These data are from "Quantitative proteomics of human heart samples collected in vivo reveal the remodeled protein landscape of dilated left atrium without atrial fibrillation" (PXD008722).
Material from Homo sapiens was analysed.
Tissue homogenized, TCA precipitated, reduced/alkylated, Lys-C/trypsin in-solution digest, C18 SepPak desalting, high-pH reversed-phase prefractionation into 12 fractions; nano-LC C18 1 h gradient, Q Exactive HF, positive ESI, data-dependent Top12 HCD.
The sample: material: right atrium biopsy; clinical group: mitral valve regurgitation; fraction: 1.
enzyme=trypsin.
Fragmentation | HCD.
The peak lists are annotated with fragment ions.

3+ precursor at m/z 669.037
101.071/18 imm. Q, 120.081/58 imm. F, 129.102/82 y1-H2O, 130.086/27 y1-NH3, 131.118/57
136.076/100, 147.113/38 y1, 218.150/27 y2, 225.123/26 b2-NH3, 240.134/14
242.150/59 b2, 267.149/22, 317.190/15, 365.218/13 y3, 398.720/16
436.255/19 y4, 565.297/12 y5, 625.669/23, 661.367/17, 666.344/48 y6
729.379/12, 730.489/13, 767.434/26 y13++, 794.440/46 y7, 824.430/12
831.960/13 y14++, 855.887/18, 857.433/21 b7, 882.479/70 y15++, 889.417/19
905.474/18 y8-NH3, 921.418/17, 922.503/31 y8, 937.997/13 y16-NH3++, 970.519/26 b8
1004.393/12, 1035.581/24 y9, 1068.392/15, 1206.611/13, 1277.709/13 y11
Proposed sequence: LQTEKQELLQKTEAFAK - high, 99%
Chemical formula: C89H149N23O29 | Calculated mass: 2004.0892 Da | Share of listed intensity explained: 65% | Cleavages seen: 14 of 16 | Observed mass: 2004.089 Da